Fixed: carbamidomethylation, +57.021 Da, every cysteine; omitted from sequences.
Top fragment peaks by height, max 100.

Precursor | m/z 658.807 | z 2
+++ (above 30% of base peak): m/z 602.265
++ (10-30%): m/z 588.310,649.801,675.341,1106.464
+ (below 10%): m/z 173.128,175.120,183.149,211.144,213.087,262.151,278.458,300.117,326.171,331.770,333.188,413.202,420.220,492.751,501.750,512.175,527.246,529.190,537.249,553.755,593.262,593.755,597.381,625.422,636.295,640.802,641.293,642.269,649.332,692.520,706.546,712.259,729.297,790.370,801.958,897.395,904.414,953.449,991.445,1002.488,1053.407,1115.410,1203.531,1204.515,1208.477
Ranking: {"LPDSNDSPASASR": "99%"}
Formula: C52H85N17O23; Monoisotopic mass: 1315.6004 Da; Explained intensity: 88%; Precursor neutral mass: 1315.599 Da; Order taken from the database: P8-A9
Ion assignments:
175.120: y1
183.149: a2
211.144: b2
213.087: PD internal
262.151: y2
300.117: PDS internal
326.171: b3
333.188: y3
413.202: b4
420.220: y4
527.246: b5
529.190: PDSND internal
588.310: y6
593.262: y12-H2O^2+
593.755: y12-NH3^2+
602.265: y12^2+
642.269: b6
649.801: p-H2O^2+
675.341: y7
729.297: b7
790.370: y8
897.395: b9
904.414: y9
991.445: y10
1106.464: y11
1203.531: y12

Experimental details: Dissociation method: HCD. Material: synthetic peptides.